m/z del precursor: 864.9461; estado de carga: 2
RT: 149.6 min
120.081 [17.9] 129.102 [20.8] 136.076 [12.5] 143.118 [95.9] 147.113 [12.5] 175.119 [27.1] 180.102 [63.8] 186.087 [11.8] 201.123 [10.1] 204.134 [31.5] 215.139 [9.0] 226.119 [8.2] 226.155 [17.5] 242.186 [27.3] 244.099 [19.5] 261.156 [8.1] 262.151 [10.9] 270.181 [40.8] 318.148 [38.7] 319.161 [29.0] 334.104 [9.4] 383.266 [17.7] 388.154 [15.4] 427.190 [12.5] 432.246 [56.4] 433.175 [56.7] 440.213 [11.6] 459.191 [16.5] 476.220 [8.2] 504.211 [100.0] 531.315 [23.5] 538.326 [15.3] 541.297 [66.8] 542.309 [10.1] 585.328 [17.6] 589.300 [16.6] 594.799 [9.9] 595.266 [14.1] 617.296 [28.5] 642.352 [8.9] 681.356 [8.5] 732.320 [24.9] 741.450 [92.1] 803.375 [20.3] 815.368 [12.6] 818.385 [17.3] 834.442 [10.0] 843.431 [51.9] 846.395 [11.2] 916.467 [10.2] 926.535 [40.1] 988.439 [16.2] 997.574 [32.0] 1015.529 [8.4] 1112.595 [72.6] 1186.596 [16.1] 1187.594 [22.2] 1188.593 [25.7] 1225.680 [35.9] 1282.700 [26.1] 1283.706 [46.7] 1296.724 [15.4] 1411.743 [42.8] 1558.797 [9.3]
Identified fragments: 129.10: y1-H2O | 143.12: a1 | 147.11: y1 | 186.09: internal GQ | 204.13: y2 | 226.12: internal QP | 318.15: b2 | 319.16: y3 | 334.10: internal M[Oxidation]DA | 432.25: y4 | 433.18: b3 | 440.21: b4-CH4SO | 476.22: a4 | 504.21: b4 | 531.32: y5 | 538.33: internal PLVLD | 589.30: a5 | 617.30: b5 | 732.32: b6 | 741.45: y7 | 926.54: y9 | 988.44: b9 | 997.57: y10 | 1112.60: y11 | 1225.68: y12 | 1296.72: y13 | 1411.74: y14
Peptide call: [Carbamidomethyl]-LM[Oxidation]DAIDAGQPLVLDGK (85%)
PTMs: carbamidomethylation on the N-terminus and oxidation on M2
Calculated monoisotopic mass: 1727.8764 Da
Mass error: +0.7 ppm
Cleavages seen: 12 of 15
Measured neutral mass: 1727.878 Da

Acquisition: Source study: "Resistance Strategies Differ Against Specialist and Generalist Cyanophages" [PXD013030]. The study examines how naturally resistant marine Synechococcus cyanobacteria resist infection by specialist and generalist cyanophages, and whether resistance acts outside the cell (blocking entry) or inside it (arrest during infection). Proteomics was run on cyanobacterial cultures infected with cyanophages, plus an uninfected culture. Digestion: trypsin. Fragmentation by HCD; spectra measured on Q Exactive.